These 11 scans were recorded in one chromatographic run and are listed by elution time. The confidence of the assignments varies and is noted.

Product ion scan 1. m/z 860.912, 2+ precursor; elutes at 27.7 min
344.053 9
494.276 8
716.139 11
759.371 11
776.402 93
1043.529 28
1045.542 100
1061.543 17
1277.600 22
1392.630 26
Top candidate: LNTDESP(ox)ATPGQYGVR 0.30
Observed mass: 1719.809 Da
Interpreted peaks: 494.276 [y(4)] | 776.402 [y(7)] | 1061.543 [y(10)] | 1277.600 [y(12)] | 1392.630 [y(13)] | 759.371 [y(7)-17] | 1043.529 [y(10)-18]

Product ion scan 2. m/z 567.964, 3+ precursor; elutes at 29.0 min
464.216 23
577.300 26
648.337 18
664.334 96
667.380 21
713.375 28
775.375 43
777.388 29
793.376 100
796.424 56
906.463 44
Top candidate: VKPSSPAELESLM(ox)GP(ox)K 0.40
Observed mass: 1700.870 Da
Interpreted peaks: 464.216 [y(4)] | 577.300 [y(5)] | 664.334 [y(6)] | 793.376 [y(7)] | 906.463 [y(8)] | 667.380 [b(7)] | 796.424 [b(8)] | 775.375 [y(7)-18]

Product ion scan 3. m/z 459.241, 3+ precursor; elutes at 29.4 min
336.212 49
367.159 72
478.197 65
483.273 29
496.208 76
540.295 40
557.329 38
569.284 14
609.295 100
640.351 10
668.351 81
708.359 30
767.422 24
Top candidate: HVVFGQVIEGM(diox)K 0.90
Observed mass: 1374.701 Da
Interpreted peaks: 496.208 [y(4)] | 609.295 [y(5)] | 708.359 [y(6)] | 483.273 [b(4)] | 540.295 [b(5)] | 668.351 [b(6)] | 767.422 [b(7)] | 478.197 [y(4)-18]

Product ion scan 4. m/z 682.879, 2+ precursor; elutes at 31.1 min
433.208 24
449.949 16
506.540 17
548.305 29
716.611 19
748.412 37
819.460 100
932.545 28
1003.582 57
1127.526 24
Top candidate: LTM(ox)ALASIGSSVAK 0.90
Observed mass: 1363.743 Da
Interpreted peaks: 548.305 [y(6)] | 819.460 [y(9)] | 932.545 [y(10)] | 1003.582 [y(11)] | 433.208 [b(4)]

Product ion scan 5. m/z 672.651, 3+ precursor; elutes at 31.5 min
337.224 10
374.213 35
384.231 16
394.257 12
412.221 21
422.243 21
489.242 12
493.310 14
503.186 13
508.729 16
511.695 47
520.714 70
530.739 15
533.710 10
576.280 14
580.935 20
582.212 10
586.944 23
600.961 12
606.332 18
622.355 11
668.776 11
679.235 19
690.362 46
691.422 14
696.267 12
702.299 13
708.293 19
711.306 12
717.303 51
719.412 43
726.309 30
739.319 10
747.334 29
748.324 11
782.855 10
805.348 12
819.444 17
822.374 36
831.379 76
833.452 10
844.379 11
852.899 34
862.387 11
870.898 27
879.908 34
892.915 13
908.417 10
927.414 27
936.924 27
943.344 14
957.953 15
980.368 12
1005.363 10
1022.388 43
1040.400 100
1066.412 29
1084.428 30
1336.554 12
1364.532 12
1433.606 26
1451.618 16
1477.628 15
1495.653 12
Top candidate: VGGPPLPSGGLPGTDNSDQAR and an aluminium ion in place of three protons (+23.958 Da), position not fixed by the fragments 0.40
Observed mass: 2014.931 Da
Interpreted peaks: 374.213 [y(3)] | 489.242 [y(4)] | 576.280 [y(5)] | 1084.428 [y(10)] | 1495.653 [y(15)] | 748.324 [y(15)^2+] | 819.444 [b(10)] | 1066.412 [y(10)-18] | 533.710 [y(10)-18^2+] | 1477.628 [y(15)-18] | 739.319 [y(15)-18^2+] | 844.379 [y(17)-18^2+] | 892.915 [y(18)-18^2+]

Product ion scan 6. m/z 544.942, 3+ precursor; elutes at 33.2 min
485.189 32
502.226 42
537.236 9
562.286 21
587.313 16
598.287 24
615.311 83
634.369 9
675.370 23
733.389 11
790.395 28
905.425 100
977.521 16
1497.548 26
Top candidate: KSDGNILDDLNEATK 0.90
Protein's organism: Arabidopsis thaliana | Observed mass: 1631.804 Da
Interpreted peaks: 562.286 [y(5)] | 675.370 [y(6)] | 790.395 [y(7)] | 905.425 [y(8)] | 502.226 [b(5)] | 615.311 [b(6)] | 598.287 [b(6)-17] | 587.313 [a(6)]

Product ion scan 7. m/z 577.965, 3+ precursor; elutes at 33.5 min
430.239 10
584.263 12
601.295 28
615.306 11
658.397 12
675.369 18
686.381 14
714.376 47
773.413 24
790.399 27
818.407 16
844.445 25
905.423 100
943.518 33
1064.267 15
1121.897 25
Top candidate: VKSDGNILDDLNEATK 0.90
Protein's organism: Arabidopsis thaliana | Observed mass: 1730.873 Da
Interpreted peaks: 675.369 [y(6)] | 790.399 [y(7)] | 905.423 [y(8)] | 601.295 [b(6)] | 714.376 [b(7)] | 584.263 [b(6)-17] | 686.381 [a(7)]

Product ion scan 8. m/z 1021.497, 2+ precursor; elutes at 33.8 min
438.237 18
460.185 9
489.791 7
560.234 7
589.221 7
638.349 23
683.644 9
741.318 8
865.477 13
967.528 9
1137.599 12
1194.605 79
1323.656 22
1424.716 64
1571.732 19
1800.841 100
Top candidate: IQGGDFTEGNGTGGISIYGAK 0.90
Observed mass: 2040.979 Da
Interpreted peaks: 438.237 [y(4)] | 638.349 [y(6)] | 865.477 [y(9)] | 1137.599 [y(12)] | 1194.605 [y(13)] | 1323.656 [y(14)] | 1424.716 [y(15)] | 1800.841 [y(19)]

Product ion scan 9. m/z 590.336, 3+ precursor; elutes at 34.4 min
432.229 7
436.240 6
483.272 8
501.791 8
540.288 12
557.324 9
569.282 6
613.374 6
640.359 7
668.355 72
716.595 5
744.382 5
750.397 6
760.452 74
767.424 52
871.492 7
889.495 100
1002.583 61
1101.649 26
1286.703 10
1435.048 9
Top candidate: HVVFGQVIEGMK(cam)LVR 0.35
Observed mass: 1767.986 Da
Interpreted peaks: 760.452 [y(6)] | 889.495 [y(7)] | 1002.583 [y(8)] | 501.791 [y(8)^2+] | 1101.649 [y(9)] | 483.272 [b(4)] | 540.288 [b(5)] | 668.355 [b(6)] | 767.424 [b(7)] | 871.492 [y(7)-18] | 436.240 [y(7)-18^2+] | 750.397 [b(7)-17] | 640.359 [a(6)] | 432.229 [int VFGQ]

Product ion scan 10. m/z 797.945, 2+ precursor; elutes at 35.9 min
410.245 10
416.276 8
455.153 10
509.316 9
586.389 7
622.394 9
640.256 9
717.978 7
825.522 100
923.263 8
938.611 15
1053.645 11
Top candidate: AIENNDLPAAGLVLGK 0.90
Observed mass: 1593.875 Da
Interpreted peaks: 586.389 [y(6)] | 825.522 [y(9)] | 938.611 [y(10)] | 1053.645 [y(11)] | 640.256 [b(6)-17]

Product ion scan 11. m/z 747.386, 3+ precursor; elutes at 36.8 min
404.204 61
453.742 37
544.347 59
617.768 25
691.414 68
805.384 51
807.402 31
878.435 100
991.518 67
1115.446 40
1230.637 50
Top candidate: no reliable match
Observed mass: 2239.136 Da

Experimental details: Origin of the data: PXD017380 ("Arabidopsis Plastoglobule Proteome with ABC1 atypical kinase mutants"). The sample analysed here came from Arabidopsis thaliana. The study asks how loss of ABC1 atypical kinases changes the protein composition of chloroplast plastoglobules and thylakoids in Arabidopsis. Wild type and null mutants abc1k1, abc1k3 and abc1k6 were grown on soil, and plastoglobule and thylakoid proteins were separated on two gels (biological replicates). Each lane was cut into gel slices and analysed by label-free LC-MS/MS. Sample conditions: strain: Col-0; time: 2.5 weeks growth; medium: soil, 16 hour photoperiod. Peptides were produced with trypsin as the protease. The instrument used was Q Exactive.